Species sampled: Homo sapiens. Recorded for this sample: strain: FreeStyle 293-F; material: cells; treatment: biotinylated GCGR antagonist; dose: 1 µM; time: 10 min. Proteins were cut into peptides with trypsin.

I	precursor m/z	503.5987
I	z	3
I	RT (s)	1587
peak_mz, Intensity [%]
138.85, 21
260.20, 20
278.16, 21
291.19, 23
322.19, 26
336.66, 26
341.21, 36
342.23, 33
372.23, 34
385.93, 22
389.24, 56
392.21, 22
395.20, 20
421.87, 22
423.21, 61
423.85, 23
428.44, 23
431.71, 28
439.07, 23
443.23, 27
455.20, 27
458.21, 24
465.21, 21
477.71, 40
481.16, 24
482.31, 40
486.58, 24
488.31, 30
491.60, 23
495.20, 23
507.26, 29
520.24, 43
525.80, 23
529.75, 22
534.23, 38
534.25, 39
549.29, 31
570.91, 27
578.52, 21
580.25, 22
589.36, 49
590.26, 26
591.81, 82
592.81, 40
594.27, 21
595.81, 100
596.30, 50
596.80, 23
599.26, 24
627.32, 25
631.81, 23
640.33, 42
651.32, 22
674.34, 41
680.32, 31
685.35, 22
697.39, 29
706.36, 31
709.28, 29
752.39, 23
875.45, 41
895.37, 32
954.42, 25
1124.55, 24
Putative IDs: {"AASPHAVDGNTVELK": "confident, 99%"}
Elemental formula: C64H105N19O23; Calculated mass: 1507.7631 Da; Matched intensity: 16%; Cleavages seen: 7 of 14; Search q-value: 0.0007; Protein: Heterogeneous nuclear ribonucleoprotein A0 (HNRNPA0, Q13151); Protein's organism: Homo sapiens; Termini: one end was not made by the enzyme; Order not shown by the fragments: A1-S3, H5-V7, D8-N10, L14-K15
Interpreted peaks: y2 +LK at 260.20, y3 +E at 389.24, y4 +V at 488.31, y5 +T at 589.36, y8 +DGN at 875.45, y11^2+ +HAV at 591.81, y12^2+ +P at 640.33